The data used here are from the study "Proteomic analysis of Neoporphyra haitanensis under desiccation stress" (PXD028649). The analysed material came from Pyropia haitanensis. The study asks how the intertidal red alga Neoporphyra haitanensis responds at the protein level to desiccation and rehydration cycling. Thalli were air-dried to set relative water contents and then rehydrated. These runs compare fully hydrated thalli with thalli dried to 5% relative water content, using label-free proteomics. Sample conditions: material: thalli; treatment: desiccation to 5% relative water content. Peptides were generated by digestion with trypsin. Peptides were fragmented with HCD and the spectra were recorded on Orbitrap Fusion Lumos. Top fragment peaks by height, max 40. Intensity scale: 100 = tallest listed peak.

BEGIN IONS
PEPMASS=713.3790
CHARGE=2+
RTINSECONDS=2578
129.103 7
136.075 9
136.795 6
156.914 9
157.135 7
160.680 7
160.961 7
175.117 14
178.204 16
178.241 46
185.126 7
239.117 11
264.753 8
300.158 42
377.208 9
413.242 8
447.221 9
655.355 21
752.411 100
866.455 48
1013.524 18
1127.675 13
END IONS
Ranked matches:
#1 ALDLFNPPSAPQR - high, 99%
PTMs: none
Theoretical neutral mass: 1424.7412 Da
Matched intensity: 63%
Bonds covered: 7 of 12
Peptide ends: one end was not made by the enzyme
Residues the ladder does not order: A1-L2, P8-Q12
Fragment annotation: 157.14 a_2; 175.12 y_1; 185.13 b_2; 300.16 b_3; 413.24 b_4; 655.36 y_6; 752.41 y_7; 866.46 y_8; 1013.52 y_9